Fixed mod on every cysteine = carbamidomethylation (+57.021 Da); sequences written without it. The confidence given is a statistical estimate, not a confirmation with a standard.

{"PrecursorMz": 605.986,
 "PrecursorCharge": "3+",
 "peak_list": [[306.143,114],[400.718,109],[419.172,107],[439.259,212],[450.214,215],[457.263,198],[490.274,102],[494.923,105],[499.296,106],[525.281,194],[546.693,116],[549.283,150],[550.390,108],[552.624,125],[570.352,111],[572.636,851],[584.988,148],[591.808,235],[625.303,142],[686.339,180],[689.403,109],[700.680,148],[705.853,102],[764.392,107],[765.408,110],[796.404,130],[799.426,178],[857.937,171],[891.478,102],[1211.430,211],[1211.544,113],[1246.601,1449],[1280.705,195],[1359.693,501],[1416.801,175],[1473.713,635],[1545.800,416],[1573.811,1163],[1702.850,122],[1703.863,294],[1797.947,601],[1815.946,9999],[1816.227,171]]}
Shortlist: {"LEK(+86.04)INDAFLHVM(+15.99)QR": "90%"}
Mods: hydroxyisobutyrylation on K3 and oxidation on M12
Formula: C80H130N22O24S
Intensity explained: 70%
Backbone bonds with an ion: 8 of 13
From protein: Quinone oxidoreductase-like protein 2 (Cryzl2, Q3UNZ8)
Protein's organism: Mus musculus
Measured neutral mass: 1814.936 Da
Order not shown by the fragments: N5-D6, A7-L9, M12-R14
Peaks accounted for: y3 (450.214), y4 (549.283), y5 (686.339), y10 (1246.601), y11 (1359.693), y12 (1573.811), y12^3 (525.281), y13 (1702.850), b3 (457.263), b4 (570.352), b6 (799.426), b3-H2O (439.259), p (1815.946)

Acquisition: Organism(s): Mus musculus. Experimental condition: material: kidney. The protease here was trypsin. Instrument of acquisition: timsTOF Pro. Fragment peaks have been charge-reduced to 1+ wherever their charge could be determined.